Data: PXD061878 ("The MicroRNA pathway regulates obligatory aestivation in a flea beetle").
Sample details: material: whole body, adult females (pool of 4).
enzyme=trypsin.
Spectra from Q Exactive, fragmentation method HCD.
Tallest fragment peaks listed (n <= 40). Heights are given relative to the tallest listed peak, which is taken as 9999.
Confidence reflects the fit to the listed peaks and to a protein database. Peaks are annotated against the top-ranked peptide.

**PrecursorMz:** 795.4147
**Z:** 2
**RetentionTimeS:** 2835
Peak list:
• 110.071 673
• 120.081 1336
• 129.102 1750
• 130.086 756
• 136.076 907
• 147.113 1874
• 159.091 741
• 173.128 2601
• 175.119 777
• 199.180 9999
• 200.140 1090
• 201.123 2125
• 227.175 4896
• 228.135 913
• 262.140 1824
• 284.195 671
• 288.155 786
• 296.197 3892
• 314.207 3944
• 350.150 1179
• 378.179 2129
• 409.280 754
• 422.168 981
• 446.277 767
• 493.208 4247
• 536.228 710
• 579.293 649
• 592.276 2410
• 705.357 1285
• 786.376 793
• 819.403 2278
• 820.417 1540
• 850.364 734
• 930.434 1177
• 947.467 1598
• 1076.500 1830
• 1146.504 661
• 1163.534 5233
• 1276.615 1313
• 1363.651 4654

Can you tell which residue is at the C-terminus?
Lysine, i.e. K.

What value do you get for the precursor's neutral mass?
From (m/z − 1.00728) × 2 we get 1588.815 Da.

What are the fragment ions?
y1 147.113; y3 378.179; y4 493.208; y5 592.276; y6 705.357; y7 819.403; y8 947.467; y9 1076.500; y10 1163.534; y11 1276.615; y12 1363.651; b2 227.175; b3 314.207; y1-H2O 129.102; y1-NH3 130.086; y2-H2O 200.140; y2-NH3 201.123; y8-NH3 930.434; y10-NH3 1146.504; b3-H2O 296.197; b4-H2O 409.280; a2 199.180; int NL 228.135; int SLS 288.155

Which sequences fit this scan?
LISLSEQNLVDC[Carbamidomethyl]AK
Confidence in the match: secure